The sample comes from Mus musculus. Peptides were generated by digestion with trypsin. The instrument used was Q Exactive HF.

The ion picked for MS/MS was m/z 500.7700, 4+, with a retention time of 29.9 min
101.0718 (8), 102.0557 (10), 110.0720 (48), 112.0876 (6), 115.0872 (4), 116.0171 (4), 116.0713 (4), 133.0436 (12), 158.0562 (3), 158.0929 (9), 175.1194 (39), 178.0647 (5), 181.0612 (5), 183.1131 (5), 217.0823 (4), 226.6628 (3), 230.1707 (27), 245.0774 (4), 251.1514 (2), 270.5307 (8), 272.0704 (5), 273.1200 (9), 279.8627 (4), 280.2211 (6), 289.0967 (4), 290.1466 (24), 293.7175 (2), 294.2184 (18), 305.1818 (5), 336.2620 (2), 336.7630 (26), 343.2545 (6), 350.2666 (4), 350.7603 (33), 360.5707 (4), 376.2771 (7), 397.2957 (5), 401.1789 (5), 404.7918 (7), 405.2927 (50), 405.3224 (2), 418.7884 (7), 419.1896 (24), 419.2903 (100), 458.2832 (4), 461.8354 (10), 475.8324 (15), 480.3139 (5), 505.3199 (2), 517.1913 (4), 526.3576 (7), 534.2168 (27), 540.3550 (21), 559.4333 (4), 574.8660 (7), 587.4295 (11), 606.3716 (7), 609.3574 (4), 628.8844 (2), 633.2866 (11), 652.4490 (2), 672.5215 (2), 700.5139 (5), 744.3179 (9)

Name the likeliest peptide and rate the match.
[TMT6plex]-K[TMT6plex]IHLEC[Carbamidomethyl]QVDEDR
Probability: 0.90

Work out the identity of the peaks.
b3 2+ = 419.2903 | imm(H) = 110.0720 | y1 = 175.1194 | b2 2+ = 350.7603 | whole tag = 230.1707 | y4 = 534.2168 | y3 = 419.1896 | y2 = 290.1466 | b5 2+ = 540.3550 | b1 2+ = 294.2184 | b4 2+ = 475.8324 | imm(C(cam)) = 133.0436 | y5 = 633.2866 | b1 = 587.4295 | imm(E) = 102.0557 | y6-NH3 = 744.3179 | y1-NH3 = 158.0929 | y2-NH3 = 273.1200 | imm(Q) = 101.0718 | imm(R-NH3) = 112.0876 | y3-H2O = 401.1789 | b2 = 700.5139 | int DE-CO = 217.0823 | y4-NH3 = 517.1913 | int DE = 245.0774 | b5 3+ = 360.5707 | int C[Carbamidomethyl]Q = 289.0967 | b3 3+ = 279.8627 | a1 = 559.4333 | a2 = 672.5215 | int IH = 251.1514

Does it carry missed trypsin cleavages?
1, after K1.